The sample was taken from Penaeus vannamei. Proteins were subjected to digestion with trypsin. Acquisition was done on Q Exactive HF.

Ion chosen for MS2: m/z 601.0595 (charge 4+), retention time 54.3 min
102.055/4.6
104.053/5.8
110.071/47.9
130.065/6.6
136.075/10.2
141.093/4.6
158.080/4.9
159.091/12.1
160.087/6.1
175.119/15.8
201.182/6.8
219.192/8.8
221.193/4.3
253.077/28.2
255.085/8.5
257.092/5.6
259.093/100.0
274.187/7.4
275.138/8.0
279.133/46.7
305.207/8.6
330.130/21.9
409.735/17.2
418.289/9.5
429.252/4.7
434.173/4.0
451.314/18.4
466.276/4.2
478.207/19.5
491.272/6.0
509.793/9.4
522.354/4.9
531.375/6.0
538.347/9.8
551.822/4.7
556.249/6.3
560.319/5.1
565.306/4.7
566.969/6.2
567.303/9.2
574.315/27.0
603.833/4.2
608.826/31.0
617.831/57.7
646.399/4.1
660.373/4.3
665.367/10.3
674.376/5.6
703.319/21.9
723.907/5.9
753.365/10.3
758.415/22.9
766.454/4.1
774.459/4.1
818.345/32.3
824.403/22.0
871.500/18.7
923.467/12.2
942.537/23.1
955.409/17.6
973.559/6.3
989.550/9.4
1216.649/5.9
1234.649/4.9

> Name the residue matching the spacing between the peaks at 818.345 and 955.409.
The spacing of 137.064 matches histidine (H), whose residue mass is 137.059.

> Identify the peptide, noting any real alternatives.
[iTRAQ8plex]-RLEDLSESIVHDFSYMR (0.99)

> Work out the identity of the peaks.
  175.119 y1
  556.249 y4
  703.319 y5
  818.345 y6
  955.409 y7
  478.207 y7²⁺
  409.735 b4²⁺
  466.276 b5²⁺
  509.793 b6²⁺
  574.315 b7²⁺
  1234.649 b8
  617.831 b8²⁺
  674.376 b9²⁺
  723.907 b10²⁺
  566.969 b12³⁺
  565.306 b7-H2O²⁺
  1216.649 b8-H2O
  608.826 b8-H2O²⁺
  665.367 b9-H2O²⁺
  102.055 immonium E
  104.053 immonium M
  110.071 immonium H
  136.075 immonium Y
  567.303 b12³⁺ 13C

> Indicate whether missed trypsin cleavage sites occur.
Missed cleavages: 1; C-terminal to R1.